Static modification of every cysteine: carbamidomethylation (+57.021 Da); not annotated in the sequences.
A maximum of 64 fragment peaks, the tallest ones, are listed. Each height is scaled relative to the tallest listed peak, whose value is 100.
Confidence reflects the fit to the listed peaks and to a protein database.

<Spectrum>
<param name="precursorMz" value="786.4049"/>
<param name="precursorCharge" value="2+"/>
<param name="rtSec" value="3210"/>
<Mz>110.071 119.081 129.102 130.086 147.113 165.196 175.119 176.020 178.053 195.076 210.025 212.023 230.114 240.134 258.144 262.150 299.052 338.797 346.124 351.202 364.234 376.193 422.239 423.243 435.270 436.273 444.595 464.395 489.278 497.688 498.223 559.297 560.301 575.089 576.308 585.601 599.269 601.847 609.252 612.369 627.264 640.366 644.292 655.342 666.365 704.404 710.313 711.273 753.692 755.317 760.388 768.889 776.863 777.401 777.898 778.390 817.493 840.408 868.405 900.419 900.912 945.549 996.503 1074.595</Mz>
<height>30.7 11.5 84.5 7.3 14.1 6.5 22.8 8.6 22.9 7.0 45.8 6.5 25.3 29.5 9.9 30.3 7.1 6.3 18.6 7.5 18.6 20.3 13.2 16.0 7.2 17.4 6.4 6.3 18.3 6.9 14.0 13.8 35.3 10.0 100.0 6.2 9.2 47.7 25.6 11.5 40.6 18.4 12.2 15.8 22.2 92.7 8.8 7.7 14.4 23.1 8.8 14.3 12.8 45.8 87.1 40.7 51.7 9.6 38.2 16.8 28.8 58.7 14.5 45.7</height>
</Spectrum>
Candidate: (pyro)-QEEKEQIKSLNSR
Confidence: 99%
Elemental formula: C65H110N20O25 | Calculated monoisotopic mass: 1570.7951 Da | Share of listed intensity explained: 56% | Precursor neutral mass: 1570.795 Da | Order taken from the database: Q1-E2
Assignments: y_1 175.119; EK-H2O internal 240.134; EK internal 258.144; y_2 262.150; y_3 376.193; y_4 489.278; b_4 498.223; y_5 576.308; a_5 599.269; y_10++ 601.847; b_5-H2O 609.252; b_5 627.264; y_11++ 666.365; y_6 704.404; b_6 755.317; parent-H2O++ 777.401; parent-NH3++ 777.898; y_7 817.493; a_7 840.408; b_7 868.405; y_8 945.549; b_8 996.503; y_9 1074.595

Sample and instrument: Species in the dataset: Homo sapiens and Mus musculus. Protein digestion was performed with trypsin. The mass spectrometer used for acquisition was Q Exactive.